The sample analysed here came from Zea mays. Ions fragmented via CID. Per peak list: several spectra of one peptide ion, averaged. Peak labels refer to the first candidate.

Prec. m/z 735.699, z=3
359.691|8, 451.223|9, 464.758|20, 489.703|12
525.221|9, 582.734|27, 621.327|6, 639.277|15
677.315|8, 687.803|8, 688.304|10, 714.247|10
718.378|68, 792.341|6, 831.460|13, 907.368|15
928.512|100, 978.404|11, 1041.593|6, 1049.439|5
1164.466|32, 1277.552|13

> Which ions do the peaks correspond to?
621.327 [y5]; 718.378 [y6]; 359.691 [y6^2+]; 831.460 [y7]; 928.512 [y8]; 464.758 [y8^2+]; 1041.593 [y9]; 451.223 [b4]; 677.315 [b6]; 792.341 [b7]; 907.368 [b8]; 978.404 [b9]; 489.703 [b9^2+]; 1049.439 [b10]; 525.221 [b10^2+]; 1164.466 [b11]; 582.734 [b11^2+]; 1277.552 [b12]; 639.277 [b12^2+]; 687.803 [b13^2+]; 688.304 [b13^2+ 13C]

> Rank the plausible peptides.
LHAEPEDDAADLPLPALFDR
Estimated probability: 0.99
Runners-up: none

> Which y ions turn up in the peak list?
y5, y6, y7, y8 and y9.